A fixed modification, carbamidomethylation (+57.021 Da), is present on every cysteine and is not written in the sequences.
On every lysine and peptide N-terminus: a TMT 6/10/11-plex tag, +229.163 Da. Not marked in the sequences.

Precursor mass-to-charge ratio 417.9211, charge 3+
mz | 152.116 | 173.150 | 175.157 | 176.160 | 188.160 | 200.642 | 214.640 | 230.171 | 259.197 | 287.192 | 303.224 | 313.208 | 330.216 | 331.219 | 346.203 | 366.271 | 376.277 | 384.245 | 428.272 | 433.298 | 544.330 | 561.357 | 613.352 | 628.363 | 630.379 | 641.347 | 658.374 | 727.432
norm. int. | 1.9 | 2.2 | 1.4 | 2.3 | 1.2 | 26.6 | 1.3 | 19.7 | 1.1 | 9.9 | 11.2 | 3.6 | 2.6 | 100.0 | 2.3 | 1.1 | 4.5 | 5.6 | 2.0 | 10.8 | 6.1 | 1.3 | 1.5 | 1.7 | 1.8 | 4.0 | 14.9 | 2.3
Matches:
#1 TPPPS(-18.01)QGK	probable, 90%
Mods: dehydration on S5
Molecular formula: C51[13C]8H96N12[15N]2O15
Share of listed intensity explained: 66%
Protein match: Myelin basic protein (Mbp, P04370)
Location: 229-236
Order not shown by the fragments: none
Matched peaks: 376.277: y1 +K | 433.298: y2 +G | 561.357: y3 +Q | 630.379: y4 +S(-18.01) | 727.432: y5 +P | 331.219: b1 +T | 428.272: b2 +P | 544.330: y3-NH3 | 613.352: y4-NH3 | 303.224: a1 | 230.171: cleaved tag

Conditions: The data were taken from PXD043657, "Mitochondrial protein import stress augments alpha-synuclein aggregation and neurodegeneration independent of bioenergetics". This sample is of Mus musculus origin. Conditions of this sample: material: spinal cord, Triton X-100 insoluble fraction; extract: 0.5% Triton X-100 insoluble fraction. Protein digestion was performed with trypsin. These spectra were measured on Orbitrap Fusion Lumos.